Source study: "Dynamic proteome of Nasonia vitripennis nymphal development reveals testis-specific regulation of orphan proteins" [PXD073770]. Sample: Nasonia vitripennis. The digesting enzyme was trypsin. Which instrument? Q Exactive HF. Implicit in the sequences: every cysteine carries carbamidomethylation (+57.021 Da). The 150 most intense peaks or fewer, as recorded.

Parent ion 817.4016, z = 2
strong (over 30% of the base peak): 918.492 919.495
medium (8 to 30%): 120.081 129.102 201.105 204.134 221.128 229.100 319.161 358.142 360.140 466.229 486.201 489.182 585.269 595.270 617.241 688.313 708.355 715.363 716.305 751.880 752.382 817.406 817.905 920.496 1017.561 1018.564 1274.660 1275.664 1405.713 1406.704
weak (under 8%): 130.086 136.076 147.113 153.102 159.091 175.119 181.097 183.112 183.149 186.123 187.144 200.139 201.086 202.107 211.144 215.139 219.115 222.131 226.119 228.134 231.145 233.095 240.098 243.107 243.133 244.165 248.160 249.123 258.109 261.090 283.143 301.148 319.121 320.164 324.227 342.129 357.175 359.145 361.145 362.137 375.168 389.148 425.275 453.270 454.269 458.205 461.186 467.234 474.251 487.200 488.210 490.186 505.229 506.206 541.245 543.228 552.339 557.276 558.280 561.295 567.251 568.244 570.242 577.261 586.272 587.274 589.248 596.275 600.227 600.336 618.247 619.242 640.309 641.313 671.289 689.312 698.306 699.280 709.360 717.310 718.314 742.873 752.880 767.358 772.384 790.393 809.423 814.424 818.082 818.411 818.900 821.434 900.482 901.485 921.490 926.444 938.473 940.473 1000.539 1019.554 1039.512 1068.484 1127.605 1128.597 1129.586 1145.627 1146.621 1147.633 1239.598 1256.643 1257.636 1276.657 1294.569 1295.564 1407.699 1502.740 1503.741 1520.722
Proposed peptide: MPMEQVPILEFDGK (prob. 99%)
PTMs: none | Molecular formula: C73H116N16O22S2 | Calculated monoisotopic mass: 1632.7892 Da | Matched intensity: 84% | Bond coverage: 13 of 13 | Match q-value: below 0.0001 | From protein: glutathione transferase (100116992, K7J2N2) | Position in protein: 46-59 | Taxon: Nasonia vitripennis | Precursor neutral mass: 1632.789 Da
Explained peaks:
120.08: imm(F)
129.10: y1-H2O+
130.09: y1-NH3+
147.11: y1+
183.15: internal PI-CO
186.12: y2-H2O+
200.14: internal QV-CO
201.11: a2+
202.11: a2+ isotope
204.13: y2+
211.14: internal PI
215.14: internal LE-CO
228.13: internal QV
229.10: b2+
233.10: internal ME-CO
240.10: internal EQ-H2O
243.13: internal LE
258.11: internal EQ
261.09: internal ME
301.15: y3-H2O+
319.16: y3+
320.16: y3+ isotope
324.23: internal PIL
342.13: b3-H2O+
357.18: internal EQV
358.14: internal PME
359.15: internal PME isotope
360.14: b3+
361.15: b3+ isotope
389.15: internal MEQ
453.27: internal PILE
454.27: internal PILE isotope
461.19: a4+
466.23: y4+
467.23: y4+ isotope
486.20: internal PMEQ
487.20: internal PMEQ isotope
489.18: b4+
490.19: b4+ isotope
505.23: internal LEFD
577.26: y5-H2O+
585.27: internal PMEQV
586.27: internal PMEQV isotope
587.27: internal PMEQV 2nd isotope
589.25: a5+
595.27: y5+
596.28: y5+ isotope
600.34: internal PILEF
617.24: b5+
618.25: b5+ isotope
688.31: a6+
689.31: a6+ isotope
699.28: b6-NH3+
708.36: y6+
709.36: y6+ isotope
715.36: internal PILEFD
716.31: b6+
717.31: b6+ isotope
718.31: b6+ 2nd isotope
742.87: y13-H2O++
751.88: y13++
752.38: y13++ isotope
752.88: y13++ 2nd isotope
817.41: parent++
817.91: parent++ isotope
818.41: parent++ 2nd isotope
821.43: y7+
900.48: y8-H2O+
901.49: y8-H2O+ isotope
918.49: y8+
919.50: y8+ isotope
920.50: y8+ 2nd isotope
926.44: b8+
1000.54: y9-NH3+
1017.56: y9+
1018.56: y9+ isotope
1127.61: y10-H2O+
1128.60: y10-NH3+
1145.63: y10+
1146.62: y10+ isotope
1147.63: y10+ 2nd isotope
1256.64: y11-H2O+
1257.64: y11-H2O+ isotope
1274.66: y11+
1275.66: y11+ isotope
1276.66: y11+ 2nd isotope
1405.71: y12+
1502.74: y13+
1503.74: y13+ isotope